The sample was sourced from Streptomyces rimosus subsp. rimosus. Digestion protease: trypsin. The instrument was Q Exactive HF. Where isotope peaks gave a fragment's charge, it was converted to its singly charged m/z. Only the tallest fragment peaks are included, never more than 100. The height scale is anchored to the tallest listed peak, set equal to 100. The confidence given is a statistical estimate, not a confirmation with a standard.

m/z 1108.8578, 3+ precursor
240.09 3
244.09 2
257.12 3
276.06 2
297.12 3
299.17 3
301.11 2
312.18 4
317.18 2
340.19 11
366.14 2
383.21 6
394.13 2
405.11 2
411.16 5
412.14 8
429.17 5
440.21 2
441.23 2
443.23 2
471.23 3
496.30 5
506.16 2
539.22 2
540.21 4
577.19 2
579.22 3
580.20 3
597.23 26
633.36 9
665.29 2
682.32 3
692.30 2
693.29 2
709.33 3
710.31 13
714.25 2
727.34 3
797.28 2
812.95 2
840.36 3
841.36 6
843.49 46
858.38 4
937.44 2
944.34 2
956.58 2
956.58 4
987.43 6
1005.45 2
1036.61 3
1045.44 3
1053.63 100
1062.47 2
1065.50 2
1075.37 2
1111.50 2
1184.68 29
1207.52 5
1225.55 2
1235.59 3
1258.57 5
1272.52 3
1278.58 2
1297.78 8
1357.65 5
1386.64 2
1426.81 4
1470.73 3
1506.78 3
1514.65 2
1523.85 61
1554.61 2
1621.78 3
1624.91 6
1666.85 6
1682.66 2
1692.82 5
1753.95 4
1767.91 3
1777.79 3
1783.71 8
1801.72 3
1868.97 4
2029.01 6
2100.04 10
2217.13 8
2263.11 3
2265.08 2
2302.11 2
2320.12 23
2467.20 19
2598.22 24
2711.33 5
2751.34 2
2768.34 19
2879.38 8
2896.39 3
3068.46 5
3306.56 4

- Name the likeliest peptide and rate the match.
  QGAGDQGLMFGYAC(cam)DETPELMPLPIHLAHR
Confidence in the match: 0.99
Could also be: n/a

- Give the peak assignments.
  [(1053.63, "y9"), (1523.85, "y13"), (843.49, "y7"), (1184.68, "y10"), (597.23, "b7-NH3"), (2598.22, "y22"), (2320.12, "y20"), (2467.20, "y21"), (2768.34, "y24"), (710.31, "b8-NH3"), (340.19, "int. PEL"), (2100.04, "y18"), (633.36, "y5"), (2879.38, "y25-NH3"), (412.14, "b5-NH3"), (1783.71, "b17-H2O"), (1624.91, "y14"), (383.21, "y3"), (987.43, "b10-H2O"), (2029.01, "y17"), (841.36, "b9-NH3"), (496.30, "y4"), (2711.33, "y23"), (3068.46, "y27"), (429.17, "b5"), (411.16, "b5-H2O"), (1207.52, "b12-H2O"), (540.21, "b6-NH3"), (858.38, "b9"), (1868.97, "y16"), (1426.81, "y12"), (1753.95, "y15"), (312.18, "y2"), (727.34, "b8"), (299.17, "int. QGL"), (2896.39, "y25"), (709.33, "b8-H2O"), (297.12, "b4-NH3"), (840.36, "b9-H2O"), (471.23, "int. PELM"), (1801.72, "b17"), (257.12, "b3"), (2263.11, "y19"), (1045.44, "b11-NH3"), (1036.61, "y9-NH3"), (1005.45, "b10"), (1062.47, "b11"), (2302.11, "y20-H2O"), (1225.55, "b12"), (405.11, "int. C(cam)DE"), (1682.66, "b16-H2O"), (301.11, "int. GDQ"), (506.16, "int. C(cam)DET"), (317.18, "y5 2+"), (2751.34, "y24-NH3"), (812.95, "y14 2+"), (956.58, "y8"), (1554.61, "b15-NH3"), (276.06, "int. C(cam)D"), (539.22, "b6-H2O")]

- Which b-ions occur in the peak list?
  b3, b5, b8, b9, b10, b11, b12 and b17.

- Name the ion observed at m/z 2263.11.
  Assignment for m/z 2263.11: y19, i.e. the last 19 residues (YACDETPELMPLPIHLAHR), charge 1+.